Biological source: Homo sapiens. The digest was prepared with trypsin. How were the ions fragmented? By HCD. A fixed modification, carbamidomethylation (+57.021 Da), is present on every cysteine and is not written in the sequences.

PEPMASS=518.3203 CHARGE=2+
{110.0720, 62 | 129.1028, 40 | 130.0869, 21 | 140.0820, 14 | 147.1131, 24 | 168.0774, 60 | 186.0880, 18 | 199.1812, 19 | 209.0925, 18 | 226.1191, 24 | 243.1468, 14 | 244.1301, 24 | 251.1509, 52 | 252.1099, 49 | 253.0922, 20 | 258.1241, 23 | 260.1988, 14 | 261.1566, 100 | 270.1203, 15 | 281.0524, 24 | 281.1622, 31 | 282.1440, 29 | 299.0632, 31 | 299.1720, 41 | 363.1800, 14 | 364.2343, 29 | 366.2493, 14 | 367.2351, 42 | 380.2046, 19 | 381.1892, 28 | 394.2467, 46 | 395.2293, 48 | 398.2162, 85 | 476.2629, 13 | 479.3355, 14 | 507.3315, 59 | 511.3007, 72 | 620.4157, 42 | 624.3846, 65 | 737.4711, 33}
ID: QGLLLLHNK
Match confidence: 0.99
Other possibilities: nothing close
Calculated mass: 1034.6237 Da | Mass error: +2.3 ppm | Explained intensity: 79% | Bonds covered: 7 of 8 | Protein: Tubby-related protein 2 (TULP2, O00295) | Position in protein: 440-448 | Protein's organism: Homo sapiens | Observed mass: 1034.626 Da
Annotated peaks: immonium H 110.0720, y1-H2O 129.1028, y1-NH3 130.0869, y1 147.1131, b2-H2O 168.0774, b2 186.0880, y2-H2O 243.1468, y2-NH3 244.1301, internal-LH 251.1509, internal-HN 252.1099, y2 261.1566, b3-H2O 281.1622, b3-NH3 282.1440, b3 299.1720, internal-LLH 364.2343, y3-H2O 380.2046, y3-NH3 381.1892, b4-H2O 394.2467, b4-NH3 395.2293, y3 398.2162, b5-H2O 507.3315, y4 511.3007, b6-H2O 620.4157, y5 624.3846, y6 737.4711